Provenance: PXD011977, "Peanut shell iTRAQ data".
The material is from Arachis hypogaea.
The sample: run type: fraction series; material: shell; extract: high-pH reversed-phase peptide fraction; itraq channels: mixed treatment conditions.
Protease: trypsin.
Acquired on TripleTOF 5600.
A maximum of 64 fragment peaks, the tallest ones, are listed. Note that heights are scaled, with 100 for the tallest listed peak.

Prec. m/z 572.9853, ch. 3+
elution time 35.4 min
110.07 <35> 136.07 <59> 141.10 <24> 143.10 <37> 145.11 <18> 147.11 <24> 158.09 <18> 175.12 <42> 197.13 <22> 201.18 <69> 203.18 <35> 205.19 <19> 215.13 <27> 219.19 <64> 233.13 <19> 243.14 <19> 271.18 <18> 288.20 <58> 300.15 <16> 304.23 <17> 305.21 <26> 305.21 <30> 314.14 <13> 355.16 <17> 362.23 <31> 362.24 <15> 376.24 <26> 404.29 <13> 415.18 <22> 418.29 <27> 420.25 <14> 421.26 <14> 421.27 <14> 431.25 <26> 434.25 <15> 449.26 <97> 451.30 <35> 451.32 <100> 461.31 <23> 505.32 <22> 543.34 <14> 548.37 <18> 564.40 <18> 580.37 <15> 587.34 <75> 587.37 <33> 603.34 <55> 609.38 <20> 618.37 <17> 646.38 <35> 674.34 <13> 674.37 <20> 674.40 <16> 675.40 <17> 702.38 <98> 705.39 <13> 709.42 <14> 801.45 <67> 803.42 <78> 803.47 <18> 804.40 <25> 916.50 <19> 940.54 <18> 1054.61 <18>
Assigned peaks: 175.12 [y1 +R] | 288.20 [y2 +I] | 587.34 [y5 +GLE] | 702.38 [y6 +D] | 801.45 [y7 +V] | 362.23 [b1 +[iTRAQ8plex]-G] | 449.26 [b2 +S] | 603.34 [b4 +PG] | 674.37 [b5 +A] | 803.42 [b6 +E] | 916.50 [b7 +L] | 158.09 [y1-17] | 271.18 [y2-17] | 431.25 [b2-18] | 421.27 [a2] | 300.15 [internal GLE] | 355.16 [internal PGAE] | 305.21 [cleaved tag]
Match: [iTRAQ8plex]-GSPGAELVDGLEIR
Conf.: very high
Competing matches: none found
Elemental formula: C67[13C]7H125N20[15N]O25 | Calculated monoisotopic mass: 1715.9361 Da | Explained intensity: 40% | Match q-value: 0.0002 | Order not fixed by the main ion series: P3-G4, G10-E12